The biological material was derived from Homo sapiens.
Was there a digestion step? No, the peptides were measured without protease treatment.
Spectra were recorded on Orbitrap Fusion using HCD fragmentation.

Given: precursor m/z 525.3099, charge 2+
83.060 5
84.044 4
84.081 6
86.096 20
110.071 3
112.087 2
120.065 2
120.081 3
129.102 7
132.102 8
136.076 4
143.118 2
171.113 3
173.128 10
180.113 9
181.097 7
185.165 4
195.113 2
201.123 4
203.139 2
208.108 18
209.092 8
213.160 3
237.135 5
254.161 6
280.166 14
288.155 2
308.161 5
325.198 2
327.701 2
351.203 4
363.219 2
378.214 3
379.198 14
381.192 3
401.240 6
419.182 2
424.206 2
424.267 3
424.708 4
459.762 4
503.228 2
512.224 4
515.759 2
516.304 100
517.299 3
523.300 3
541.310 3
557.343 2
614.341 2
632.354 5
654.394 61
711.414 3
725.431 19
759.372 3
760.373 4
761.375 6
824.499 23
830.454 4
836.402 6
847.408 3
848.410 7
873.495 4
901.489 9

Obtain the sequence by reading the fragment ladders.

From precursor m/z 525.3099 and charge 2+, the neutral mass comes to 1048.605 Da.

Here is the y series, read from the C-terminus and starting from water plus a proton (19.018):
y1 132.102: +113.084 = L/I
y2 203.139: +71.037 = A
y4 401.240: +198.101 = possibly P + T (order not shown)
y5 557.343: +156.103 = R
y6 654.394: +97.051 = P
y7 725.431: +71.037 = A
y8 824.499: +99.068 = V
Beyond the last y ion, up to the whole peptide (MH+): 225.11 = possibly P + Q (order not shown)

Combined: [225.11 Da]VAPR[198.101 Da]AL. These steps give only the mass of each gap. Each L may be isoleucine.

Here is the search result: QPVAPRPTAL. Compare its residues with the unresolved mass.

225.11: QP, 225.111 by calculation
198.101: PT, 198.100 by calculation
Peptide mass: 1048.603 Da (calculated).

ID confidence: 99%
Assignments:
imm Q-NH3	84.044
imm L/I	86.096
imm R-NH3	112.087
y1	132.102
VA-CO internal	143.118
VA internal	171.113
y2	203.139
b2-H2O	208.108
b2-NH3	209.092
PR internal	254.161
b3-NH3	308.161
APR internal	325.198
y6^2	327.701
y7^2	363.219
b4-H2O	378.214
b4-NH3	379.198
y4	401.240
VAPR internal	424.267
b9^2	459.762
precursor-H2O^2	516.304
PRPTA internal	523.300
y5	557.343
b6-NH3	632.354
y6	654.394
y7	725.431
y8	824.499
b8-NH3	830.454
b9-NH3	901.489